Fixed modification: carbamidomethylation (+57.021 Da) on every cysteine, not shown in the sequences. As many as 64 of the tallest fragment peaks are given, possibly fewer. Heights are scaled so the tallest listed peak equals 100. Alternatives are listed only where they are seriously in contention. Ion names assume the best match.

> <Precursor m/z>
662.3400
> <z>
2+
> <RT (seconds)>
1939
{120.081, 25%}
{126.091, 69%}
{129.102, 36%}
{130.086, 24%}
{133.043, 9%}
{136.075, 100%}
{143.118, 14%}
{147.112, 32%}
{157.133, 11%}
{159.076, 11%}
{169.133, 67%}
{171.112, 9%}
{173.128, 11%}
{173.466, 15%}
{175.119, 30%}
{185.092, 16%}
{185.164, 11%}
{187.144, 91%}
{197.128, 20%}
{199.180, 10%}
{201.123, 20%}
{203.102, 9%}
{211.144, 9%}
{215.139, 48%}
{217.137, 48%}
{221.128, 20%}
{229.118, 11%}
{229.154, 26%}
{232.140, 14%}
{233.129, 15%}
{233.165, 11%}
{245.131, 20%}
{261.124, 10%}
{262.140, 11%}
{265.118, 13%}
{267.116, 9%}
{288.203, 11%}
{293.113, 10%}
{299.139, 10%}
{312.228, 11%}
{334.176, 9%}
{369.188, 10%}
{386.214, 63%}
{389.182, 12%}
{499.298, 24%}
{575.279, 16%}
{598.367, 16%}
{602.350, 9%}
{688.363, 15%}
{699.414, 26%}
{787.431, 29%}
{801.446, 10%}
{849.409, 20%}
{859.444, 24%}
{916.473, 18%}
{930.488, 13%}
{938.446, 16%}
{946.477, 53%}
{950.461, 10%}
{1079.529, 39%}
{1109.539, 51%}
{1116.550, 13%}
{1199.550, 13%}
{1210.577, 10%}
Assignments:
136.075	imm(Y)
187.144	a2
386.214	y3
946.477	y8
1109.539	y9
215.139	b2
175.119	y1
699.414	y6
499.298	y4
859.444	y7
197.128	b2-H2O
598.367	y5
369.188	y3-NH3
133.043	imm(C(cam))
ID: TLYSCTVIPNR 0.99
Elemental formula: C57H94N16O18S | Theoretical neutral mass: 1322.6653 Da | Error: +0.1 ppm | Share of listed intensity explained: 39% | Bond coverage: 8 of 10 | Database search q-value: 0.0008 | Precursor neutral mass: 1322.665 Da | Order not shown by the fragments: T1-L2, P9-N10

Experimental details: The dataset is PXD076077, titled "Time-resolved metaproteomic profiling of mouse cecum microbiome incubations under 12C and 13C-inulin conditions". The protein sample was treated with trypsin for digestion. The fragmentation method was HCD, and the measurements were made on Orbitrap Fusion.